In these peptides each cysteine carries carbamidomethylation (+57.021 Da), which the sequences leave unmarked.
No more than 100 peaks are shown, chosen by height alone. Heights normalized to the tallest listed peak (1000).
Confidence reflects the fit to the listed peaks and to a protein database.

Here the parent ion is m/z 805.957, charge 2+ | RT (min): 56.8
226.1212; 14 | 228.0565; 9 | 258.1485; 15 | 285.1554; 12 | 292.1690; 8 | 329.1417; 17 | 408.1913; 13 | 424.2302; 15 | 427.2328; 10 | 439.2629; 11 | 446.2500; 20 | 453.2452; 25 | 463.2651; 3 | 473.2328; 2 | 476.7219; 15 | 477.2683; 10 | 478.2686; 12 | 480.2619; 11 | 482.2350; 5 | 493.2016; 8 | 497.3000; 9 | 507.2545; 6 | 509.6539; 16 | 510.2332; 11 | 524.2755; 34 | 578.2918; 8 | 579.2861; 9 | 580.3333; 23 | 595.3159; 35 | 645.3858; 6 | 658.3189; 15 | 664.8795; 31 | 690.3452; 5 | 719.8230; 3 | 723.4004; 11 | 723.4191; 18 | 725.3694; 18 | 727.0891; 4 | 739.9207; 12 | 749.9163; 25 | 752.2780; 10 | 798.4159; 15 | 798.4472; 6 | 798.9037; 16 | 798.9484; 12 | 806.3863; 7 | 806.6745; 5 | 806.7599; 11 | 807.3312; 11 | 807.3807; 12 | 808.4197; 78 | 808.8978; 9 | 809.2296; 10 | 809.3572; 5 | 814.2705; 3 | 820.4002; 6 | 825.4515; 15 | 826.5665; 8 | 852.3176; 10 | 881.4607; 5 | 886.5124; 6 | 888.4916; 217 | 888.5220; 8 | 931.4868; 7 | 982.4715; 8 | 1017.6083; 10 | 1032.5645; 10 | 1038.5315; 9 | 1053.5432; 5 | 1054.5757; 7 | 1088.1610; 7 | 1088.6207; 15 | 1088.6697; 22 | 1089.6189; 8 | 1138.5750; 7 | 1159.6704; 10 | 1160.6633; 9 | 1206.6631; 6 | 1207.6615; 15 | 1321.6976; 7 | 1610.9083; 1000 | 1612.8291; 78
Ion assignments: y7 (888.4916); b3 +LGN (285.1554); b5 +PA (453.2452); b6 +A (524.2755); b7 +A (595.3159); b8 +K (723.4191); b6-NH3 (507.2545); b7-NH3 (578.2918); precursor (1610.9083)
Likeliest peptide: LGNPAAAKPFIDQIR
Estimated confidence: 0.90
Other contenders: none in contention
Modifications: none | Elemental formula: C73H119N21O20 | Taxon: Flavobacterium johnsoniae | Residues the ladder does not order: L1-N3, P4-A5, P9-R15

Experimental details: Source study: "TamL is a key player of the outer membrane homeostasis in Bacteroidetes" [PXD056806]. Sample: Flavobacterium johnsoniae. Conditions of this sample: medium: CYE medium. Proteins were proteolysed with trypsin. Measured on timsTOF Pro.